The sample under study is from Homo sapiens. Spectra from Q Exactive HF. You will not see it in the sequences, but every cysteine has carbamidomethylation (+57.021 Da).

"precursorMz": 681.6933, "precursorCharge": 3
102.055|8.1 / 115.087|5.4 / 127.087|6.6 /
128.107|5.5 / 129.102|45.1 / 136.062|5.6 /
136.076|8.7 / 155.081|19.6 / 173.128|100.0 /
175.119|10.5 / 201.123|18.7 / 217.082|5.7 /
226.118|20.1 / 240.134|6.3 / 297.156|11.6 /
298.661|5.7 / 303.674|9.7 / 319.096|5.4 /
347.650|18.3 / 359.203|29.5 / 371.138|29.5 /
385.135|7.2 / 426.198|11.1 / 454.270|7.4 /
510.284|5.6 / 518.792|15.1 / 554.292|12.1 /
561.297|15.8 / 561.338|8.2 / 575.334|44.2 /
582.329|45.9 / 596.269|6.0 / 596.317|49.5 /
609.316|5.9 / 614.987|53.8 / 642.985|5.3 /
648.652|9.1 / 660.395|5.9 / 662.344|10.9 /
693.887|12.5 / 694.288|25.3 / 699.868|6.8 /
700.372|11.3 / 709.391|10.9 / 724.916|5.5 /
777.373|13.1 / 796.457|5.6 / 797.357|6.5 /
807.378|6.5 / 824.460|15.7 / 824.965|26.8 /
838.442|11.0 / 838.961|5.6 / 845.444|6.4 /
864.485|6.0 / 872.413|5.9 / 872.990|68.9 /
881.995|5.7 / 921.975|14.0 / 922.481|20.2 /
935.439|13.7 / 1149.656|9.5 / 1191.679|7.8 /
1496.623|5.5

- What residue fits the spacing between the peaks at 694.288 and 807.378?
  Gap of 113.090 observed, consistent with residue mass 113.084 for leucine or isoleucine (L/I).

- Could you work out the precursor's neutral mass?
  In daltons, 2042.058, from (m/z − 1.00728) × 3.

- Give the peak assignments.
  imm(E) (102.055), internal-PG-CO (127.087), internal-PG (155.081), a(2) (173.128), y(1) (175.119), b(2) (201.123), internal-PGA (226.118), internal-PGAA (297.156), y(6)-H3PO4(2+) (298.661), y(6)(2+) (347.650), y(3) (359.203), internal-PGAAE (426.198), internal-PGAAEK (554.292), y(6)-H3PO4 (596.317), y(17)(3+) (614.987), y(12)-H3PO4(2+) (660.395), y(6) (694.288), y(12)-H2O(2+) (700.372), y(13)-H3PO4(2+) (724.916), y(7) (807.378), y(16)-H3PO4(2+) (824.460), y(16)-H3PO4(2+) isotope (824.965), y(8)-H3PO4 (838.442), y(17)-H3PO4(2+) (872.990), y(17)(2+) (921.975), y(17)(2+) isotope (922.481), y(11)-H3PO4 (1191.679)

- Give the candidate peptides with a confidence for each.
  SIPGAAEKPKKEIPAS[Phospho]PSR
Confidence: very strong, 98%